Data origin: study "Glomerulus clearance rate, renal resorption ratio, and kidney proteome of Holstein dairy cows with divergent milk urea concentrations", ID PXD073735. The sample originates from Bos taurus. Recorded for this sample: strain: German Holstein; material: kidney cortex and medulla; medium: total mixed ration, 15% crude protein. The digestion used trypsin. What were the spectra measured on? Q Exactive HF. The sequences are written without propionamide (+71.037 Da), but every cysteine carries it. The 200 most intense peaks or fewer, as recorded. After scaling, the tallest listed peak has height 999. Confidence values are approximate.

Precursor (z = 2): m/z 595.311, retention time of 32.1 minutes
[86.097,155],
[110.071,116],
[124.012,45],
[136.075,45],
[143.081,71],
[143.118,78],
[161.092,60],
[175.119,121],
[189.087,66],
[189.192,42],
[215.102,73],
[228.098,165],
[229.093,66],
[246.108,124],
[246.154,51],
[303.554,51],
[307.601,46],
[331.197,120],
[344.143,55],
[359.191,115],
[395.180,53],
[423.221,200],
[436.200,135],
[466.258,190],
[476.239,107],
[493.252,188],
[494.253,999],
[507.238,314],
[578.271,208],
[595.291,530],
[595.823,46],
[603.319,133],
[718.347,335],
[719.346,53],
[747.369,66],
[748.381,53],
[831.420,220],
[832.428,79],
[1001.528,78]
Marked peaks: y1 +R = 175.12 | y2 +A = 246.15 | y5 +TQQ = 603.32 | y6 +D = 718.35 | y7 +L = 831.42 | y9 +GL = 1001.53 | b2 +ST = 189.09 | b3 +G = 246.11 | b4 +L = 359.19 | b3-H2O = 228.10 | a2 = 161.09 | a4 = 331.20 | immonium L/I = 86.10 | y6 M+1 = 719.35 | y7 M+1 = 832.43
What it could be:
1. STGLLDTQQAR | 0.99
PTMs: none
Calculated monoisotopic mass: 1188.6099 Da
Cleavages seen: 7 of 10
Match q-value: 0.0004
From protein: Calcium regulated heat stable protein 1 (CARHSP1, A0AAA9TBX6)
Protein positions: 34-44
Species: Bos taurus
Observed mass: 1188.607 Da